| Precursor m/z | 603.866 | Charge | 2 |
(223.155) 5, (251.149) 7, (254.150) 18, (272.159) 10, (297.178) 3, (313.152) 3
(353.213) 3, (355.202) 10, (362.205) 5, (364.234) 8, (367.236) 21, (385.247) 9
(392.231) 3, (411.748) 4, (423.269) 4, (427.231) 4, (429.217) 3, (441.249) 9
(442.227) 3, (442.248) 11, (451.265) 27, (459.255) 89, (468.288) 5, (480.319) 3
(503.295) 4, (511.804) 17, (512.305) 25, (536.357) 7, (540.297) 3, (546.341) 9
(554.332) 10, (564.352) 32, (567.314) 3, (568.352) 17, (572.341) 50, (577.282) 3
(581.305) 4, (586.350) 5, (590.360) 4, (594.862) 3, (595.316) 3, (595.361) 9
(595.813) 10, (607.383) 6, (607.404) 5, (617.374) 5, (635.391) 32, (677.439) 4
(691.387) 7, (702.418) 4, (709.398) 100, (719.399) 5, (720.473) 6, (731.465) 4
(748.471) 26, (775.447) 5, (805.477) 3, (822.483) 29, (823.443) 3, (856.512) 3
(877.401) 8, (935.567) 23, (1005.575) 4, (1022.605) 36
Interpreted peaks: y3 (362.205), y4 (459.255), y5 (572.341), y6 (709.398), y6 2+ (355.202), y7 (822.483), y7 2+ (411.748), y8 (935.567), y8 2+ (468.288), y9 (1022.605), y9 2+ (511.804), y10 2+ (568.352), b3 (272.159), b4 (385.247), b6 (635.391), b7 (748.471), b8 2+ (423.269), y4-H2O (441.249), y4-NH3 (442.227), y5-H2O (554.332), y6-H2O (691.387), y9-NH3 (1005.575), y9-NH3 2+ (503.295), b3-H2O (254.150), b4-H2O (367.236), b5-H2O (480.319), b6-H2O (617.374), a7 (720.473), p-H2O 2+ (594.862), p-NH3 2+ (595.361), int IH-CO (223.155), int IH (251.149), int PNT (313.152), int LIH (364.234), int SLIH (451.265)
First choice: ALSLIHLPNTK 99%
Mods: none; Bond coverage: 8 of 10; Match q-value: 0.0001; Neutral mass: 1205.717 Da

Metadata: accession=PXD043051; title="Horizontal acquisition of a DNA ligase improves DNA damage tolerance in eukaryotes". The sample was prepared from Adineta vaga. The sample: material: whole animal soluble protein extract. Protein digestion was performed with trypsin. Spectra from timsTOF Pro.